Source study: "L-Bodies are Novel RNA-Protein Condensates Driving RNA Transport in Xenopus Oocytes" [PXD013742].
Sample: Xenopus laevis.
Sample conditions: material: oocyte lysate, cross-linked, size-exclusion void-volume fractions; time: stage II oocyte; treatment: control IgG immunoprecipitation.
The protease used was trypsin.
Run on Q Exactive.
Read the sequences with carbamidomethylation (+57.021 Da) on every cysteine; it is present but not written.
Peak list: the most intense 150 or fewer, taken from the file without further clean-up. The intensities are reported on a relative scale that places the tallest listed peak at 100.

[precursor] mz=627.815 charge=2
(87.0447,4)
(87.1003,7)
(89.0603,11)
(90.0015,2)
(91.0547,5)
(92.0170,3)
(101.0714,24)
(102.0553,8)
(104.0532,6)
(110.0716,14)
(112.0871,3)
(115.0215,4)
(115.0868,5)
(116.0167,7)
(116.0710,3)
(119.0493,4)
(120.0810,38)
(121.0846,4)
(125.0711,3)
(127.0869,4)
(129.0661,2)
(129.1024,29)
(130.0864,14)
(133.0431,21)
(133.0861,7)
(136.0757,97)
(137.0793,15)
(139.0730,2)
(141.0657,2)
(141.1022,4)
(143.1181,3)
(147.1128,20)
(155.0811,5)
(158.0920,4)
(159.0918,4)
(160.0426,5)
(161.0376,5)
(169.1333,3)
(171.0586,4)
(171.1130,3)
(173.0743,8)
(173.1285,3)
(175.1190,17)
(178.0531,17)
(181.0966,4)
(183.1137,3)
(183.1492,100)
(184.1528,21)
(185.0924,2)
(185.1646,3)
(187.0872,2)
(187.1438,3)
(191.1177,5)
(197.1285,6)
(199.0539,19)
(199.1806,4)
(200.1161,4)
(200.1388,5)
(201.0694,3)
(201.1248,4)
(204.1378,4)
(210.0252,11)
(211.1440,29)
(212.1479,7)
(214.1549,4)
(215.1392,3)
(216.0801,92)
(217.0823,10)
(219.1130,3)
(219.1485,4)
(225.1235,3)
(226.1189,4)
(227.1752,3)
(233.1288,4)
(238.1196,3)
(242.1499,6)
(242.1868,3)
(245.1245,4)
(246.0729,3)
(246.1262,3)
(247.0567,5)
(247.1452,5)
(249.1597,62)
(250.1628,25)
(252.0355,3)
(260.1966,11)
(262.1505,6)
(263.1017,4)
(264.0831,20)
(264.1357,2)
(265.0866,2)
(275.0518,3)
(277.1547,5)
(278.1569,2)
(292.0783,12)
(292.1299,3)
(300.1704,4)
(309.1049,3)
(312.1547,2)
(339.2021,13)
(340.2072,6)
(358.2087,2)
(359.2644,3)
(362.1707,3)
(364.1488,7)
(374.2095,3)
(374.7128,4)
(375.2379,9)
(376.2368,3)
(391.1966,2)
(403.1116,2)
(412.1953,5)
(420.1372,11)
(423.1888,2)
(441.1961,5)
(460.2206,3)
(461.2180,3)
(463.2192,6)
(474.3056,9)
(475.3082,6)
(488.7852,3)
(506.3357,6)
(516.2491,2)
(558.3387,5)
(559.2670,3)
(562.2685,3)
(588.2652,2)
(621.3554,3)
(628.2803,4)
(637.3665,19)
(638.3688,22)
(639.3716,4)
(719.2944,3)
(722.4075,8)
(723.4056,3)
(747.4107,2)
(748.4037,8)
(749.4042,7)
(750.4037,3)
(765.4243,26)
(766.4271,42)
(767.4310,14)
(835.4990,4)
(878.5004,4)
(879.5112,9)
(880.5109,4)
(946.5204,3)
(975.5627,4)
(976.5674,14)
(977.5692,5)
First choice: CMQLTDFVIK
Estimated probability: 99%
Not ruled out: none in contention
Elemental formula: C55H91N13O16S2
Share of listed intensity explained: 18%
Backbone bonds with an ion: 8 of 9
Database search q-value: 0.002
Precursor neutral mass: 1253.615 Da
Matched peaks: immonium Q 101.0714; immonium M 104.0532; immonium F 120.0810; immonium F isotope 121.0846; y1-H2O 129.1024; y1-NH3 130.0864; a1 133.0431; y1 147.1128; y2-H2O 242.1868; y2 260.1966; a2 264.0831; a2 isotope 265.0866; b2 292.0783; y3 359.2644; b3-NH3 403.1116; b3 420.1372; y4 506.3357; y5 621.3554; y6 722.4075; y6 isotope 723.4056; y7 835.4990; y8-NH3 946.5204